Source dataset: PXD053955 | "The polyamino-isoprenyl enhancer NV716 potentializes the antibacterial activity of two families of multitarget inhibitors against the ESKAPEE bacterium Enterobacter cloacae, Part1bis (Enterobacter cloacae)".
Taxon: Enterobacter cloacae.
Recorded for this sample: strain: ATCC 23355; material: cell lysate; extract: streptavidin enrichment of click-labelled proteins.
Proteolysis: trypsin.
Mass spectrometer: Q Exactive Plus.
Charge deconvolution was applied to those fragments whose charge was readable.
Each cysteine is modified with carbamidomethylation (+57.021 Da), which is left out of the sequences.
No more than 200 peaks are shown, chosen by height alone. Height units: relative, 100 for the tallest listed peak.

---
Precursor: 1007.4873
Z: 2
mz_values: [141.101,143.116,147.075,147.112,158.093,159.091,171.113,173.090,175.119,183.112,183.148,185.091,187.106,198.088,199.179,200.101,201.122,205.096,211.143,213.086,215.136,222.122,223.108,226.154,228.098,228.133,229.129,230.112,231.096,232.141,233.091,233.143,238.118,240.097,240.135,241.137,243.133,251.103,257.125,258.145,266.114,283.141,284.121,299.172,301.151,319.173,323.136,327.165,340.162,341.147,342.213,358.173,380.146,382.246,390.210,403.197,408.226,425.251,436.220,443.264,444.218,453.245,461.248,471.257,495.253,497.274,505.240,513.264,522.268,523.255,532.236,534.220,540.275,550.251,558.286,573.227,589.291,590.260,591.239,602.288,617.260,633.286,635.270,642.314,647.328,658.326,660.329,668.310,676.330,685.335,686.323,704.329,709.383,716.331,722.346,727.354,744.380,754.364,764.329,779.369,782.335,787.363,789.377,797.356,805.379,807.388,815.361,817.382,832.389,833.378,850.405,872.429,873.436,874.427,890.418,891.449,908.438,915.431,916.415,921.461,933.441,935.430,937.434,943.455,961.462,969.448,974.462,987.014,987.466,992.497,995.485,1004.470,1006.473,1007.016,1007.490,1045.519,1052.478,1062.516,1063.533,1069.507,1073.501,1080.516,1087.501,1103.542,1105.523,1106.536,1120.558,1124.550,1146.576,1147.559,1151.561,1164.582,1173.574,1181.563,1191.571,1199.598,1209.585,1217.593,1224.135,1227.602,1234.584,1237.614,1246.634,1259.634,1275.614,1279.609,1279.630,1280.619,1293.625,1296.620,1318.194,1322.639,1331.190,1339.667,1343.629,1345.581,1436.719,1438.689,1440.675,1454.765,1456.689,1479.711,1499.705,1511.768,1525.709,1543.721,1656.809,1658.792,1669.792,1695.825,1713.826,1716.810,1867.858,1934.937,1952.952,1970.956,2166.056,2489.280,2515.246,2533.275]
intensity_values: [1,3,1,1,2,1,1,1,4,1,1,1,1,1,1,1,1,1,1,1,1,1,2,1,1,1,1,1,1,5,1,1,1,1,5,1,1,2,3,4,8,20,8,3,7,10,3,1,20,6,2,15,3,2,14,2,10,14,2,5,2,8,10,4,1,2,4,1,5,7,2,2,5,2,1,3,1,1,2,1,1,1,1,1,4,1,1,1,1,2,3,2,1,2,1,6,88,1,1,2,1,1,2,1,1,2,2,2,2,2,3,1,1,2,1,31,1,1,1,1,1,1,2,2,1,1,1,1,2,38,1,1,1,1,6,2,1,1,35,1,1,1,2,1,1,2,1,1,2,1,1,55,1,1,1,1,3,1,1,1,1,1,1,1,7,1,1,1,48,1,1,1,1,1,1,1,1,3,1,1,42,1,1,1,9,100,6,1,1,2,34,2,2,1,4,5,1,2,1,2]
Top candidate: EK(carb)GISYETATFPWAASGR (strong)
Modified residues: carbamylation on K2 | Mass error: +0.4 ppm | Share of listed intensity explained: 76% | Observed mass: 2012.960 Da | Order taken from the database: E1-K2
Peak labels: 158.093 (y(1)-NH3), 159.091 (imm. W), 171.113 (internal GI), 173.090 (internal TA), 175.119 (y(1)), 183.112 (internal IS-H2O), 201.122 (internal IS), 213.086 (internal ET-H2O), 223.108 (internal SY-CO), 229.129 (internal K(carb)G), 230.112 (internal AAS), 231.096 (internal ET), 232.141 (y(2)), 233.091 (internal SY-H2O), 233.143 (y(2)+i), 240.135 (internal GIS-H2O), 241.137 (internal GIS-H2O+i), 251.103 (internal SY), 258.145 (internal GIS), 283.141 (b(2)-H2O), 301.151 (b(2)), 319.173 (y(3)), 340.162 (b(3)-H2O), 341.147 (b(3)-NH3), 342.213 (internal K(carb)GI), 358.173 (b(3)), 380.146 (internal SYE), 390.210 (y(4)), 443.264 (a(4)), 444.218 (y(5)-NH3), 453.245 (b(4)-H2O), 461.248 (y(5)), 471.257 (b(4)), 540.275 (b(5)-H2O), 558.286 (b(5)), 647.328 (y(6)), 704.329 (b(6)-NH3), 727.354 (y(7)-NH3), 744.380 (y(7)), 832.389 (b(7)-H2O), 873.436 (y(8)-H2O), 874.427 (y(8)-NH3), 891.449 (y(8)), 933.441 (b(8)-H2O), 992.497 (y(9)), 1004.470 (b(9)-H2O), 1007.490 (precursor(2+)), 1045.519 (y(10)-H2O), 1063.533 (y(10)), 1105.523 (b(10)-H2O), 1106.536 (b(10)-H2O+i), 1146.576 (y(11)-H2O), 1147.559 (y(11)-NH3), 1164.582 (y(11)), 1275.614 (y(12)-H2O), 1293.625 (y(12)), 1438.689 (y(13)-H2O), 1456.689 (y(13)), 1525.709 (y(14)-H2O), 1543.721 (y(14)), 1656.809 (y(15)), 1713.826 (y(16))